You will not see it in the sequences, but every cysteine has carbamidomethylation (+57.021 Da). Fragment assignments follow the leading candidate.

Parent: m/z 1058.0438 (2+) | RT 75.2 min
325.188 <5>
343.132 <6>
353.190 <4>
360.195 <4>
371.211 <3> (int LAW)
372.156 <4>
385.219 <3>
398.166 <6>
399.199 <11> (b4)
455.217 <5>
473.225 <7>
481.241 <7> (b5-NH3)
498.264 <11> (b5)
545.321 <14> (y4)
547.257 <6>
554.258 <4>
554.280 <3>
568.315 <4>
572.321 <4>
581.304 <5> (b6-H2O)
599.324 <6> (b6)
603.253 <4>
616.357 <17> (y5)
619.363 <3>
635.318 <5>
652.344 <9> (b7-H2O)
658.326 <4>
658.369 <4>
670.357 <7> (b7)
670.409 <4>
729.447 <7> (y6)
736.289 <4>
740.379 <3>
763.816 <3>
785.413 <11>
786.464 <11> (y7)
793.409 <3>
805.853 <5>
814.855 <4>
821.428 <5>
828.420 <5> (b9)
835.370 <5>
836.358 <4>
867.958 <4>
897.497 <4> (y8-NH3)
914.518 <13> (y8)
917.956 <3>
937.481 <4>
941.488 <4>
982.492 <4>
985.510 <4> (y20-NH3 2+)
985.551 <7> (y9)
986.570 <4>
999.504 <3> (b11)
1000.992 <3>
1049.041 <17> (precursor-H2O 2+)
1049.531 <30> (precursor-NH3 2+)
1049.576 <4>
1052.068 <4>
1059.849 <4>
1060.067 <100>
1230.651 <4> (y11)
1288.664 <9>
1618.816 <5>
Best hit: QNGVVTASAGNMAQGLAWIAR
Conf.: 98%
Lower-ranked matches: none in contention
Modified residues: none; Mass error: +1.9 ppm; Share of listed intensity explained: 40%; Protein: L-serine deaminase (XAT740_LOCUS4587, A0A813V0U8); Measured neutral mass: 2114.073 Da

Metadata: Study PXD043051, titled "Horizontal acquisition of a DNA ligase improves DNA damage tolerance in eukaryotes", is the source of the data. The sample analysed here came from Adineta vaga. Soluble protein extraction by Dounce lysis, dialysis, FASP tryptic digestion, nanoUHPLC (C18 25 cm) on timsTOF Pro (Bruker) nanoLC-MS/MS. Sample conditions: material: whole animal soluble protein extract. The enzyme used for digestion was trypsin. Instrument for these spectra: timsTOF Pro.